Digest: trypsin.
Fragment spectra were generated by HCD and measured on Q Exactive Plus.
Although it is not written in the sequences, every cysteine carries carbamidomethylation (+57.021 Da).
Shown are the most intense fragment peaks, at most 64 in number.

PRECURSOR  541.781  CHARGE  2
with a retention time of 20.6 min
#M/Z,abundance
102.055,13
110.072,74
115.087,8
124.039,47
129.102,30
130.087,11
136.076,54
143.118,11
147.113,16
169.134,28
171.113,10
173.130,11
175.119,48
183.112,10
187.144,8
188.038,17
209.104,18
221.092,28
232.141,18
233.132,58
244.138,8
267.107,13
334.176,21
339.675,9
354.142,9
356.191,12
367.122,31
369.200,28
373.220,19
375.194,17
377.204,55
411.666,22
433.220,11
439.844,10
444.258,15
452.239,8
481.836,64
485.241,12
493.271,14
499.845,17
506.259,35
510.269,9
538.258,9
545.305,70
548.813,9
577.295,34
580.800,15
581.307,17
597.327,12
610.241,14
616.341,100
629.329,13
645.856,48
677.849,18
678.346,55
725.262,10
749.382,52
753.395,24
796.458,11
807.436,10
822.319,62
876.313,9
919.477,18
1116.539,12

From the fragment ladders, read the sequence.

Precursor m/z = 541.781, charge = 2+, neutral mass = 1081.547 Da.

y ladder as read from the C-terminus, with water plus a proton (19.018) as the base:
y1 175.119: +156.101 = R
y2 232.141: +57.022 = G
y3 369.200: +137.059 = H
y 678.346: +309.146 = a gap of unknown composition
y 749.382: +71.036 = A
y 919.477: +170.095 = tentatively A + V, or G + L/I, order unknown
Delta (MH+ - last y): 163.08 = Y

In the b series, reading runs from the N-terminus and begins at a proton (1.007):
b2 221.092: +220.085 = tentatively G + Y, order unknown
b3 334.176: +113.084 = L/I
b5 506.259: +172.083 = tentatively A + T, order unknown
b6 577.295: +71.036 = A

Between the cleavages of b 221.092 and y 919.477, by the precursor mass: 57.01 = G
Between the cleavages of b 506.259 and y 678.346, by the precursor mass: 101.04 = T
Between the cleavages of b 577.295 and y 369.200, by the precursor mass: 137.07 = H

Matched to YGLATAHHGR, 1081.542 Da calc. The steps do not tell L from I, so the letters chosen there are not shown by the ladders.

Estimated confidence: confident, 99%
Ion assignments: 110.072 -> H immonium, 136.076 -> Y immonium, 175.119 -> y(1), 221.092 -> b(2), 232.141 -> y(2), 334.176 -> b(3), 339.675 -> y(6)^2, 369.200 -> y(3), 375.194 -> y(7)^2, 506.259 -> b(5), 577.295 -> b(6), 678.346 -> y(6), 749.382 -> y(7), 919.477 -> y(9)